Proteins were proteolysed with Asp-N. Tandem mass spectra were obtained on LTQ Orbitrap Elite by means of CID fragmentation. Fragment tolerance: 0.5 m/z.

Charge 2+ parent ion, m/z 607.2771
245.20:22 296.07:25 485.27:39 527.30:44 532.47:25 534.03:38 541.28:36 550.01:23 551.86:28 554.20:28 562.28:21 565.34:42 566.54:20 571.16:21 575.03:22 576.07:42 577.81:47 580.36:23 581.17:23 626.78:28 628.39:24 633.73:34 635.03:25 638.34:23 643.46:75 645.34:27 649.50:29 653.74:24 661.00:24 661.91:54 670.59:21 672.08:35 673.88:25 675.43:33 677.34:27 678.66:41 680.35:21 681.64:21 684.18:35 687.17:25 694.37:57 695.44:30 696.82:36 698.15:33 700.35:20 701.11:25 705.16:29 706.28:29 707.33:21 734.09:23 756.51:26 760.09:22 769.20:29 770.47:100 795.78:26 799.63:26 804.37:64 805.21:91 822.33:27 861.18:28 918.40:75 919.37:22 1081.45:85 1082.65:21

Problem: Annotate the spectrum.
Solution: 296.07: y2, 565.34: y4, 694.37: y5, 822.33: y6, 485.27: y7^2, 550.01: y8^2, 805.21: b6, 918.40: b7, 1081.45: b8, 677.34: y5-17, 566.54: y4 iso1, 695.44: y5 iso1, 919.37: b7 iso1, 1082.65: b8 iso1

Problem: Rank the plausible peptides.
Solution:
  DEFQERLYN (confidence 99%)

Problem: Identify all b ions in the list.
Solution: b6, b7 and b8.

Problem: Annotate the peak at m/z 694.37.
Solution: The peak at m/z 694.37 comes from y5, that is, the last 5 residues (ERLYN), charge 1+.

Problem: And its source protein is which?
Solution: Probable 6-phosphofructo-2-kinase PB17E12.14c (SPAPB17E12.14c, Q8TFH0), residues 447 to 455.

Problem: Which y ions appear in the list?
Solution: y2, y4, y5, y6, y7 and y8.